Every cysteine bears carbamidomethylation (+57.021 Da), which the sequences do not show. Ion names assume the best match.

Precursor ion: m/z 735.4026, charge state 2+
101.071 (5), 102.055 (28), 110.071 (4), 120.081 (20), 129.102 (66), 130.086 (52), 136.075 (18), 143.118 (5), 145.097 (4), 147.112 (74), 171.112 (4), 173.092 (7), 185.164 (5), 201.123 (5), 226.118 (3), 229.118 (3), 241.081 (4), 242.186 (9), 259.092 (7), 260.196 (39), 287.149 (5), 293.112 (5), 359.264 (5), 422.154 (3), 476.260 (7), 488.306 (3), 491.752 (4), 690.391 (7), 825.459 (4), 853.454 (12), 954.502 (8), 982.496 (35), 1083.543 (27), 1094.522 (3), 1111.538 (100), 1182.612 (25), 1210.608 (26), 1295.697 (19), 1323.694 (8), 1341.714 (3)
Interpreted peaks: 147.112: y1, 260.196: y2, 359.264: y3, 488.306: y4, 173.092: b2, 476.260: b4, 690.391: b6, 853.454: b7, 982.496: b8, 491.752: b8++, 1111.538: b9, 1210.608: b10, 1323.694: b11, 129.102: y1-H2O, 130.086: y1-NH3, 242.186: y2-H2O, 145.097: a2, 825.459: a7, 954.502: a8, 1083.543: a9, 1182.612: a10, 1295.697: a11, 201.123: EV-CO internal, 229.118: EV internal, 241.081: EE-H2O internal, 259.092: EE internal, 293.112: YE internal, 422.154: YEE internal, 102.055: Imm-E, 120.081: Imm-F, 136.075: Imm-Y
Best candidate: ATFRLTYEEVLK (confidence 0.99)
Calculated mass: 1468.7926 Da; Share of listed intensity explained: 94%; Bonds covered: 8 of 11; From protein: Inter-alpha-trypsin inhibitor heavy chain H1 (ITIH1, A0A9L0S1S1); Protein positions: 157-168; Organism: Equus caballus; Observed mass: 1468.791 Da

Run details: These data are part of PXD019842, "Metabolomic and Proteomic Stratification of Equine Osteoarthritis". Sample: Equus caballus. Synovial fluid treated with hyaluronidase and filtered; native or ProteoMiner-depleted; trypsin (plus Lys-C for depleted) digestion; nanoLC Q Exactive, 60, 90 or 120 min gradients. Conditions of this sample: material: synovial fluid; extract: ProteoMiner depleted. Protein cleavage by trypsin. Data were collected on Q Exactive.